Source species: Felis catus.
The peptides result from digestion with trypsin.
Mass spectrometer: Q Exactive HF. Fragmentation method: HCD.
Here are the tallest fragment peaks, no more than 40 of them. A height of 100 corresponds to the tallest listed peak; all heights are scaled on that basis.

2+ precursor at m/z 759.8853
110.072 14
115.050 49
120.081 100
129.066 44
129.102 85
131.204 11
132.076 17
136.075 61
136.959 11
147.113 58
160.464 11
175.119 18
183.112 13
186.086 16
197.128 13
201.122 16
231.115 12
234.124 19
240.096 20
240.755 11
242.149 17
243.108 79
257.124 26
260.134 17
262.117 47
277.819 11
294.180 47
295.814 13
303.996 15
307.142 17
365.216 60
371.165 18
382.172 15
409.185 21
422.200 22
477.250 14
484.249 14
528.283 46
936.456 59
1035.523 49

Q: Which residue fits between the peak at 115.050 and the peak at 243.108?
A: A residue mass of 128.059, that of glutamine (Q), matches the observed gap of 128.058.

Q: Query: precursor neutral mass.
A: Neutral mass: 1517.756 Da; formula: (m/z − 1.00728) × 2.

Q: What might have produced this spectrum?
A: GGQQLVFNFYAFK (confidence 99%)

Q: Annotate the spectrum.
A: 120.081 F immonium; 129.102 y1-18; 243.108 b3; 136.075 Y immonium; 365.216 y3; 936.456 y7; 147.113 y1; 1035.523 y8; 115.050 b2; 294.180 y2; 262.117 internal FN; 528.283 y4; 257.124 internal QQ; 409.185 internal FNF; 234.124 internal FN-28; 371.165 b4; 242.149 internal QL; 186.086 internal GQ; 382.172 internal FYA; 484.249 b5

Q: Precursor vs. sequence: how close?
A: Since the calculated m/z is 759.8906, the error works out to -7.0 ppm.